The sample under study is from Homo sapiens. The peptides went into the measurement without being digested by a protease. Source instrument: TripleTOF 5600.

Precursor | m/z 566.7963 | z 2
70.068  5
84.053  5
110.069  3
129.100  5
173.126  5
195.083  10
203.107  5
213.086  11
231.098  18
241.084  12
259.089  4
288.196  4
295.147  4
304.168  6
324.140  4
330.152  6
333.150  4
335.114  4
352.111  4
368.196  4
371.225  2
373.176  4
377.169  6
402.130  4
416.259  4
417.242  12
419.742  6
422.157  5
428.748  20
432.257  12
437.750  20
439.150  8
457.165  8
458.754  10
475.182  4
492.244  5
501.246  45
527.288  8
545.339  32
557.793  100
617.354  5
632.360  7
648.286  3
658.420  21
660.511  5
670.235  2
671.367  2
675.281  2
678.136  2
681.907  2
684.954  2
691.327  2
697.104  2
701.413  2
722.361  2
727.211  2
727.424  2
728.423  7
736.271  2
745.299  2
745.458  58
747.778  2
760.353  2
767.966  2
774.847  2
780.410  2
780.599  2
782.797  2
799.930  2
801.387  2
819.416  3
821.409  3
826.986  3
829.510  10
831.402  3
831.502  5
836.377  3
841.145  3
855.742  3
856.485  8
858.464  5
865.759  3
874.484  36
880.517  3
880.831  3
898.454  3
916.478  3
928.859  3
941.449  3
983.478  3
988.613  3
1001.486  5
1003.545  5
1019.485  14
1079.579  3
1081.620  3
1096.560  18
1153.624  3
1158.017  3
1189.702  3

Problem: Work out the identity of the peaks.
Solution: 288.196 is y(2) +RL | 417.242 is y(3) +E | 545.339 is y(4) +K | 658.420 is y(5) +L | 745.458 is y(6) +S | 874.484 is y(7) +E | 437.750 is y(7)++ | 1003.545 is y(8) +E | 259.089 is b(2) +EE | 1001.486 is b(8) | 501.246 is b(8)++ | 728.423 is y(6)-NH3 | 856.485 is y(7)-H2O | 428.748 is y(7)-H2O++ | 241.084 is b(2)-H2O | 983.478 is b(8)-H2O | 492.244 is b(8)-H2O++ | 231.098 is a(2) | 557.793 is precursor-H2O++ | 371.225 is int. LKE

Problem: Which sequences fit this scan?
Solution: EEESLKERL (prob. 0.99)